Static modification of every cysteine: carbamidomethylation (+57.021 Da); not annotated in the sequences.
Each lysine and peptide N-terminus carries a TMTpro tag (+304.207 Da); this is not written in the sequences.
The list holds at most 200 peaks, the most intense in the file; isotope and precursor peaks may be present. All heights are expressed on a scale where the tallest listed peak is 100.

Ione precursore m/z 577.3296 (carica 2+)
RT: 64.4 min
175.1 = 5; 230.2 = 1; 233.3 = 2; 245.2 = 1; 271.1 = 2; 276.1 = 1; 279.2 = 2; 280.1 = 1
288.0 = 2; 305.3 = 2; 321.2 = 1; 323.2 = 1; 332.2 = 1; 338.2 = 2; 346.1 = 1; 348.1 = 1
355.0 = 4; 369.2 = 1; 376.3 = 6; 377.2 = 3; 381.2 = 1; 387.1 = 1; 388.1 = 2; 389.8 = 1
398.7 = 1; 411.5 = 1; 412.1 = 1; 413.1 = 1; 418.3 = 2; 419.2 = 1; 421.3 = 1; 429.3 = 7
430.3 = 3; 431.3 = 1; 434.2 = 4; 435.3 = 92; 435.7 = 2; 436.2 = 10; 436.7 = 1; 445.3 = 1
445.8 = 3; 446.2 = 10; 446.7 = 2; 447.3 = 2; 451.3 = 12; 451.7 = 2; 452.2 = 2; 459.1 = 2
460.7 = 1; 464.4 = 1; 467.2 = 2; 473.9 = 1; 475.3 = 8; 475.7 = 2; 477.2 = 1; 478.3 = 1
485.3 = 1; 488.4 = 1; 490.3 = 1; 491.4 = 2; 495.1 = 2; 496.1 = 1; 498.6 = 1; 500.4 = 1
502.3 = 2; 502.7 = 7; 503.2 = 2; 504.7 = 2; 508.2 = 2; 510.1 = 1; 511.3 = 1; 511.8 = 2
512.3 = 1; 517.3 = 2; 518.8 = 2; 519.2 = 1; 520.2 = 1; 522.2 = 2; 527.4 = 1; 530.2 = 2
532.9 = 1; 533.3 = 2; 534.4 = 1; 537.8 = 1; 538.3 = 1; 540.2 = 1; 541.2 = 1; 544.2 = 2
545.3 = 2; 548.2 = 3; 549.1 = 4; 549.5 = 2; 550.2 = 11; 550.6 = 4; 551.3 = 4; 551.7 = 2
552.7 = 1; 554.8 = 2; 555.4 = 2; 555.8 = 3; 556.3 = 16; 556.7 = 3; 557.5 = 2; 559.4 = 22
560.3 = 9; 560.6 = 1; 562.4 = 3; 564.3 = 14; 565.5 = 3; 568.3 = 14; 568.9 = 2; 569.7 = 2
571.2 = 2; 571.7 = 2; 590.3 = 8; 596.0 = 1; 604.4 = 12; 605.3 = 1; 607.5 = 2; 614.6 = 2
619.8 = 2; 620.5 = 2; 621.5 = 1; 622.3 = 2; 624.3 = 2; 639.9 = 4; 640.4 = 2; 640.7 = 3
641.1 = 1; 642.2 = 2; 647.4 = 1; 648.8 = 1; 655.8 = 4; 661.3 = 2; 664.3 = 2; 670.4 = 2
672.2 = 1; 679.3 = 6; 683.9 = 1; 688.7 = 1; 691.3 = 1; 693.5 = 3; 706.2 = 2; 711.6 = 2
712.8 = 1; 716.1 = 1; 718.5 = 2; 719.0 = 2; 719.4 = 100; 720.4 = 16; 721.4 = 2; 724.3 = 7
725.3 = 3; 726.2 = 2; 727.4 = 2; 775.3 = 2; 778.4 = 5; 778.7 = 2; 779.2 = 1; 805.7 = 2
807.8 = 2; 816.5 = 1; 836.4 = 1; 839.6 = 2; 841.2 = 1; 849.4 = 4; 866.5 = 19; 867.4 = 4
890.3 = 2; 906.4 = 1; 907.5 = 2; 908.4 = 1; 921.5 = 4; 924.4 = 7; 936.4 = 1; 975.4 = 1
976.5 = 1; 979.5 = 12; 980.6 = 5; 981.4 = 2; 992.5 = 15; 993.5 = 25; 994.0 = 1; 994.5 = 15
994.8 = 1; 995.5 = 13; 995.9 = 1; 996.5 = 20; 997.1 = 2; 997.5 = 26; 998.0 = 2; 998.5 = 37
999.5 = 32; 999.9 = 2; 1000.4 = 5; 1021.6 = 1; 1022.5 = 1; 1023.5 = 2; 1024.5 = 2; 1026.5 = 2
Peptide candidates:
1. AVEDFLR	secure, 99%
Mods: only the fixed ones | Precursor error: -1.5 ppm | Explained intensity: 35% | Cleavages seen: 6 of 6 | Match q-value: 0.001 | Protein: Presequence protease, mitochondrial (PITRM1, Q5JRX3) | Precursor neutral mass: 1152.645 Da | Order not fixed by the main ion series: none
Assignments: 175.1: y1; 376.3: b1; 418.3: y3-NH3; 419.2: y3-NH3 isotope; 435.3: y3; 475.3: b2; 533.3: y4-NH3; 534.4: y4-NH3 isotope; 550.2: y4; 568.3: parent-H2O++; 604.4: b3; 605.3: b3 isotope; 679.3: y5; 719.4: b4; 720.4: b4 isotope; 778.4: y6; 866.5: b5; 867.4: b5 isotope; 979.5: b6; 980.6: b6 isotope

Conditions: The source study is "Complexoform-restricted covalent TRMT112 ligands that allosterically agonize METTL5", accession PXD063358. Organism of origin: Homo sapiens. Sample details: strain: Ramos; material: cells; extract: streptavidin enrichment of probe-labelled proteins (protein-directed ABPP); method: TMT multiplex, MS3, Orbitrap; multiplexed conditions: DMSO or competitors FWG-1A, FWG-1B, FWG-2A, FWG-2B (50 µM, 3 h) followed by alkyne probes FWG-3A, FWG-3B, FWG-4A, FWG-4B (10 µM, 1 h); fraction: 06. Digestion of the proteins employed trypsin. These are CID spectra. MS2 resolution: low (0.5 m/z tolerance).